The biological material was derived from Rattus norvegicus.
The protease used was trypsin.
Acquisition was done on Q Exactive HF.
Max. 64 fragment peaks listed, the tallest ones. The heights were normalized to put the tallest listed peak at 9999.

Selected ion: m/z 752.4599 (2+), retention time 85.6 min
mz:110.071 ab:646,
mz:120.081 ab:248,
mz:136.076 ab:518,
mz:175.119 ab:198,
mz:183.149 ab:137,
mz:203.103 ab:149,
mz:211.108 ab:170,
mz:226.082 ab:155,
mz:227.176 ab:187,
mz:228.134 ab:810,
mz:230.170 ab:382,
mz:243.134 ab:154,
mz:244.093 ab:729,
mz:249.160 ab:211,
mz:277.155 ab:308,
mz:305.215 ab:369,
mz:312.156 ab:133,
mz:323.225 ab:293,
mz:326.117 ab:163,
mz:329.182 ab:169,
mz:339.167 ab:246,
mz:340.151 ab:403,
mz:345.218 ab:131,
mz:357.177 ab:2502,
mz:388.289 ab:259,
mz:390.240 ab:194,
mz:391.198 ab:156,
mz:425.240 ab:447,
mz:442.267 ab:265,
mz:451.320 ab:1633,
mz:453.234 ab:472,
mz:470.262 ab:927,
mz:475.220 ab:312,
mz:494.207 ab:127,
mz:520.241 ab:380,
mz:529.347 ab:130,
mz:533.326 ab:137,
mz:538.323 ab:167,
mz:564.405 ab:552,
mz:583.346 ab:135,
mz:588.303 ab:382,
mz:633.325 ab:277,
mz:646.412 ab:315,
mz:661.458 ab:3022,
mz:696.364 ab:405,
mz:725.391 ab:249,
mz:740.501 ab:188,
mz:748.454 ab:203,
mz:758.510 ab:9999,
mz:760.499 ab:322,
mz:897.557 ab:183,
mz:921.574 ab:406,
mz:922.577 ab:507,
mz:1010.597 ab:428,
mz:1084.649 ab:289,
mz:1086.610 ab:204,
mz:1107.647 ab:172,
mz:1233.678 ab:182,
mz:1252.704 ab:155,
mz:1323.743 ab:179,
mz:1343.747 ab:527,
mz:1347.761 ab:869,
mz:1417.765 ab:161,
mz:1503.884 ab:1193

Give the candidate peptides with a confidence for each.
  LNEILYPPLK[TMTpro] (prob. 99%)

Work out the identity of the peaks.
451.320 y1, 564.405 y2, 661.458 y3, 758.510 y4, 921.574 y5, 228.134 b2, 357.177 b3, 470.262 b4, 583.346 b5, 740.501 y4-18, 211.108 b2-17, 339.167 b3-18, 340.151 b3-17, 453.234 b4-17, 329.182 a3, 442.267 a4, 226.082 int(NE-18), 227.176 int(IL), 243.134 int(EI), 244.093 int(NE), 249.160 int(LY-28), 277.155 int(LY), 390.240 int(ILY), 136.076 Y immonium, 305.215 cleaved tag

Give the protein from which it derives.
1-phosphatidylinositol 4,5-bisphosphate phosphodiesterase beta-1 (Plcb1, P10687), residues 258 to 267.

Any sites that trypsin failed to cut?
Missed cleavages: none.

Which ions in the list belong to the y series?
y1, y2, y3, y4 and y5.

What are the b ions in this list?
b2, b3, b4 and b5.